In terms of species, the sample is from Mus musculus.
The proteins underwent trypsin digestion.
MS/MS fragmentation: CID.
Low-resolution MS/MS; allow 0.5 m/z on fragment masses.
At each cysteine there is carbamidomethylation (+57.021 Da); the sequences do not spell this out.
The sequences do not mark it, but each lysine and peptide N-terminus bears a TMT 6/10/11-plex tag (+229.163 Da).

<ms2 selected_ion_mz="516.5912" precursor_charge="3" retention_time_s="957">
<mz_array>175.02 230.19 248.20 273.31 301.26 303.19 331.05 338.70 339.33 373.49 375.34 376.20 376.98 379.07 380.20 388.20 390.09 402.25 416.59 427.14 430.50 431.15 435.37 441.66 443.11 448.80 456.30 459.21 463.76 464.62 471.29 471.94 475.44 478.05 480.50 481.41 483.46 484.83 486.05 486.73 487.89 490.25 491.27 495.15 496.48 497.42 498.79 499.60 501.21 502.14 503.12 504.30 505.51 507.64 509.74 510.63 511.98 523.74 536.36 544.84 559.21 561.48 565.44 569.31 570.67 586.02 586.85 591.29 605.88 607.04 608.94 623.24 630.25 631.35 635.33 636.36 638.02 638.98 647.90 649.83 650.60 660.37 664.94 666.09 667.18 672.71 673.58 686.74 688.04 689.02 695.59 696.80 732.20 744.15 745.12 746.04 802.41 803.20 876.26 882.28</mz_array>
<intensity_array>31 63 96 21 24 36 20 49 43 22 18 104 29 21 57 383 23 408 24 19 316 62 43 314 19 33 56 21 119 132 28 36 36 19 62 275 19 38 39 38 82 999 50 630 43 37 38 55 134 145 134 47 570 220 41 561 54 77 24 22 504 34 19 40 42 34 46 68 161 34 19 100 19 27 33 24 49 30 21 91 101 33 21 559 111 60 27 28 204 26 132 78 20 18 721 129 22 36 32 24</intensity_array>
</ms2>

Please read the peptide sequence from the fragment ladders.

Precursor record: m/z 516.5912 | charge 3+ | neutral mass 1546.752 Da.

y-ion ladder, read starting at the C-terminus, from H2O plus a proton (19.018):
y1 175.02: +156.00 = R
y3 431.15: +256.13 = possibly Q + Q
y4 502.14: +70.99 = A
y(n) 688.04: +185.90 = tentatively W, or A + D, or E + G, or S + V, order unknown
y(n) 745.12: +57.08 = G
y(n) 882.28: +137.16 = H
What is left from the last y ion to MH+: 665.48 = a gap, left open

b-ion series, N-terminus onward, starting at 1.007 (a proton):
b1 390.09: +389.08 = C(+57.02) with the terminal +229.16
b3 666.09: +276.00 = tentatively E + F, or E + M(+15.99), or L/I + Y, order unknown
b4 803.20: +137.11 = H

That gives C[276.00 Da]HG[185.90 Da]A[256.13 Da]R; these steps do not settle the rest.

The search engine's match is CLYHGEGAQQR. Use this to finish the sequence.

Gap 276.00 -> LY (276.147)
Gap 185.90 -> EG (186.064)
Gap 256.13 -> QQ (256.117)
Calculated mass 1546.751 Da; observed 1546.752 Da.

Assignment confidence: 99%
Fragment matches:
* 175.02 = y1
* 431.15 = y3
* 502.14 = y4
* 688.04 = y6
* 745.12 = y7
* 882.28 = y8
* 441.66 = y8^2
* 390.09 = b1
* 666.09 = b3
* 803.20 = b4
* 402.25 = b4^2
* 430.50 = b5^2
* 495.15 = b6^2
* 623.24 = b9^2
* 559.21 = y5 or b8^2
* 510.63 = p-H2O^3
* 667.18 = b3 iso1
* 689.02 = y6 iso1
* 746.04 = y7 iso1